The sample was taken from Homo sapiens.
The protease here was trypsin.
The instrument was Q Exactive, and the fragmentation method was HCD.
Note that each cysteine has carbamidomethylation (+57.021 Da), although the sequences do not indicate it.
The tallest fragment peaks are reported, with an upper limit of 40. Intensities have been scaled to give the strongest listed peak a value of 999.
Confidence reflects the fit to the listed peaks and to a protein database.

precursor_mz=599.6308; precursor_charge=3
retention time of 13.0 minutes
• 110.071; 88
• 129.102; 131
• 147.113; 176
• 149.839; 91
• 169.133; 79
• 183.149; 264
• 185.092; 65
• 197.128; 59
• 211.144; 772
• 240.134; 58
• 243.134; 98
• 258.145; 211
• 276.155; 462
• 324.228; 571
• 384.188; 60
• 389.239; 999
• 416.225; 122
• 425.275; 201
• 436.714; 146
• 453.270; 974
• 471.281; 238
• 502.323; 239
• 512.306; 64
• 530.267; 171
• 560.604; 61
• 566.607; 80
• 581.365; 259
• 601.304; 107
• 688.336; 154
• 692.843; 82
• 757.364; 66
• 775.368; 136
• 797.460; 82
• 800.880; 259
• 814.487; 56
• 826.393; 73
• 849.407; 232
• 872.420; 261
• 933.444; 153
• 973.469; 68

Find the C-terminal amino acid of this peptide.
Arginine, R.

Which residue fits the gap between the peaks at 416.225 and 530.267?
The separation is 114.042, consistent with asparagine (N) at residue mass 114.043.

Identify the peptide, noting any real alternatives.
VPSEGPKETPSSANGPSR [99%]

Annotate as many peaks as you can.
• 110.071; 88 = ?
• 129.102; 131 = ?
• 147.113; 176 = ?
• 149.839; 91 = ?
• 169.133; 79 = a2
• 183.149; 264 = ?
• 185.092; 65 = ?
• 197.128; 59 = b2
• 211.144; 772 = ?
• 240.134; 58 = ?
• 243.134; 98 = ?
• 258.145; 211 = ?
• 276.155; 462 = ?
• 324.228; 571 = ?
• 384.188; 60 = ?
• 389.239; 999 = ?
• 416.225; 122 = y4
• 425.275; 201 = ?
• 436.714; 146 = y9^2+
• 453.270; 974 = ?
• 471.281; 238 = ?
• 502.323; 239 = ?
• 512.306; 64 = ?
• 530.267; 171 = y5
• 560.604; 61 = ?
• 566.607; 80 = y17^3+
• 581.365; 259 = ?
• 601.304; 107 = y6
• 688.336; 154 = y7
• 692.843; 82 = y14^2+
• 757.364; 66 = y15^2+
• 775.368; 136 = y8
• 797.460; 82 = ?
• 800.880; 259 = y16^2+
• 814.487; 56 = ?
• 826.393; 73 = ?
• 849.407; 232 = y17^2+
• 872.420; 261 = y9
• 933.444; 153 = ?
• 973.469; 68 = y10